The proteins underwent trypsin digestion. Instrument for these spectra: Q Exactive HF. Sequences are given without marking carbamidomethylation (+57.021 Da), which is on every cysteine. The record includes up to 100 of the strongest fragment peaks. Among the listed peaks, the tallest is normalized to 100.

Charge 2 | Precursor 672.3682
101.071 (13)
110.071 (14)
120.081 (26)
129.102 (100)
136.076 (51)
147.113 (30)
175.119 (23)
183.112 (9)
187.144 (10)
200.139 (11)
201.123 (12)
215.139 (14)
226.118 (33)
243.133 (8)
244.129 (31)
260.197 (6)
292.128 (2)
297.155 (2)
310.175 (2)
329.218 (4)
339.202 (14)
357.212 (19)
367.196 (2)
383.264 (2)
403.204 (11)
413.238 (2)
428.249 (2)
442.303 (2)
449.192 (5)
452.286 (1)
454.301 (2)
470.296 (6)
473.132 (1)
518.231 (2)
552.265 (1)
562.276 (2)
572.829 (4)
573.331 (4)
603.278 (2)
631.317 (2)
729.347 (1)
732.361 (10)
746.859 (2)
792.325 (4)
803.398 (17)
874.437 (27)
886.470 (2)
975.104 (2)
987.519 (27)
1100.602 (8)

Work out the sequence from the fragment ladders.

Precursor m/z = 672.3682, charge = 2+, neutral mass = 1342.722 Da.

The y series goes from the C-terminus, and its starting value is water plus a proton (19.018):
y1 175.119: +156.101 = R
y3 403.204: +228.085 = possibly M + P, or N + N (order not shown)
y4 518.231: +115.027 = D
y5 631.317: +113.086 = L/I
y6 732.361: +101.044 = T
y7 803.398: +71.037 = A
y8 874.437: +71.039 = A
y9 987.519: +113.082 = L/I
y10 1100.602: +113.083 = L/I
Interval from the last y ion to the full peptide (MH+): 243.13 = possibly D + K, or R + S (order not shown)

From a start of one proton (1.007), the b ions read from the N-terminal end:
b2 244.129: +243.122 = possibly D + K, or R + S (order not shown)
b3 357.212: +113.083 = L/I
b4 470.296: +113.084 = L/I

What the steps support is {243.122}LLAATLD{228.085}R; they leave the rest open. Each L may be isoleucine.

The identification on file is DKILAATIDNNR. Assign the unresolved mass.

DK weighs 243.122, for the gap of 243.122.
NN weighs 228.086, for the gap of 228.085.
Its calculated mass is 1342.720 Da, and the precursor gives 1342.722.

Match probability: 99%
Peak identities:
| m/z | ion |
|---|---|
| 226.12 | b2-H2O |
| 244.13 | b2 |
| 987.52 | y9 |
| 874.44 | y8 |
| 175.12 | y1 |
| 357.21 | b3 |
| 803.40 | y7 |
| 339.20 | b3-H2O |
| 215.14 | internal-TI |
| 403.20 | y3 |
| 732.36 | y6 |
| 187.14 | internal-TI-CO |
| 1100.60 | y10 |
| 470.30 | b4 |
| 329.22 | a3 |
| 442.30 | a4 |
| 631.32 | y5 |
| 518.23 | y4 |
| 452.29 | b4-H2O |